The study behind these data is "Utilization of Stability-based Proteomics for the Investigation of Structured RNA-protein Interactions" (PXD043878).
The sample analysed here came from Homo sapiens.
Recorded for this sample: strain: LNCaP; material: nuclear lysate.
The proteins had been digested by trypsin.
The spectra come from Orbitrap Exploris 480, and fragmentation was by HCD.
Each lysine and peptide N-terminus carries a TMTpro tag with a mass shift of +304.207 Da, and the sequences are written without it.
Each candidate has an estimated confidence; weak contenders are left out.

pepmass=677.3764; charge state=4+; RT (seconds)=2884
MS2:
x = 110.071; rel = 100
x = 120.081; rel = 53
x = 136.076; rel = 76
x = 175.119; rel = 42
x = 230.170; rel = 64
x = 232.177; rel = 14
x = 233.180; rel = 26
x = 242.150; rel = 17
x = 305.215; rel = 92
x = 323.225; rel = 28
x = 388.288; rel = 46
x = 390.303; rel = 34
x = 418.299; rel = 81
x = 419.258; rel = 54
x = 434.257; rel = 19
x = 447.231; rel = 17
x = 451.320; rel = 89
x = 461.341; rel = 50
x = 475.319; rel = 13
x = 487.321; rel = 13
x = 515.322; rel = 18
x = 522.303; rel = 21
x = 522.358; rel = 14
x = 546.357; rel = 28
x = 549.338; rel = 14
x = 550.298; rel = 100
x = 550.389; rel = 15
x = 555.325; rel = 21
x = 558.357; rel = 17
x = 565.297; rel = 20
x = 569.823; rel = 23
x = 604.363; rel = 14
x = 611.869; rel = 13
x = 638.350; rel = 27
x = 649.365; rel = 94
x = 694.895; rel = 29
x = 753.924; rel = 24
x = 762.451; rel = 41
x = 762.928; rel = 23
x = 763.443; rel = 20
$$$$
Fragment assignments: 110.071: imm H, 305.215: intact tag, 419.258: b1, 451.320: y1, 522.303: a2, 550.298: b2, 569.823: y7^2+, 638.350: y8^2+, 649.365: b3, 694.895: y9^2+, 762.451: b4
Leading candidate: NMVLQEDAILHSEDSLRK
Confidence in the match: 0.90
Lower-ranked matches: none found
Explained intensity: 44% | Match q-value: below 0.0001 | Protein: BLOC-1-related complex subunit 7 (BORCS7, Q96B45)